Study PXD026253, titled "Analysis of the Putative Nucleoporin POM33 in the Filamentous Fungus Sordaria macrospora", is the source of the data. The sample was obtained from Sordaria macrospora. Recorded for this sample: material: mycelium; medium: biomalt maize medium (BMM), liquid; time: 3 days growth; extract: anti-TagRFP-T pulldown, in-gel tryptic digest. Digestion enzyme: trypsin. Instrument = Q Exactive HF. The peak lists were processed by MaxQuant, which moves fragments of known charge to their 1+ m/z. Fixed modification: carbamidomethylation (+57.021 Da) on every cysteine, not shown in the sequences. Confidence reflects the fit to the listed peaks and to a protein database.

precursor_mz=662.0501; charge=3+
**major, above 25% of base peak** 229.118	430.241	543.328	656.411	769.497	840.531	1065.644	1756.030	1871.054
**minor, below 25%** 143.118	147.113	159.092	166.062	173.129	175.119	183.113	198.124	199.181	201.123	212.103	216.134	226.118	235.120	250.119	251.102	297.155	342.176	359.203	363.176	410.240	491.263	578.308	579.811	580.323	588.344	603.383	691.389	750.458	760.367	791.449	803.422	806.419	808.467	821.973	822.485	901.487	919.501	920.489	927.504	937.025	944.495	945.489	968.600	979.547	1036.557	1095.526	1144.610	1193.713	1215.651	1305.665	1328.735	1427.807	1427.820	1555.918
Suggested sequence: IDLSKPHQPQALLLAPSR (99%)
Mods: none | Molecular formula: C89H150N26O25 | Calculated monoisotopic mass: 1983.1265 Da | Mass error: +1.0 ppm | Intensity explained: 74% | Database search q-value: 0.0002 | Measured neutral mass: 1983.128 Da | Residues the ladder does not order: P6-H7, P16-S17
Fragment matches: y10 (1065.644), y5 (543.328), y6 (656.411), y8 (840.531), y4 (430.241), y17 (1871.054), y16 (1756.030), y7 (769.497), b2 (229.118), a2 (201.123), int(PH) (235.120), y3 (359.203), b11 (1215.651), y1 (175.119), y15^2+ (821.973), int(PHQ) (363.176), int(QP) (226.118), b10 (1144.610), int(PQA) (297.155), b8 (919.501), b12 (1328.735), y14 (1555.918), y13 (1427.807), int(SK) (216.134), b7 (791.449), y11 (1193.713), y9 (968.600), y17-NH3^2+ (927.504), y3-NH3 (342.176), int(PQAL) (410.240), b8-H2O (901.487), int(QP-CO) (198.124), y11-H2O^2+ (588.344)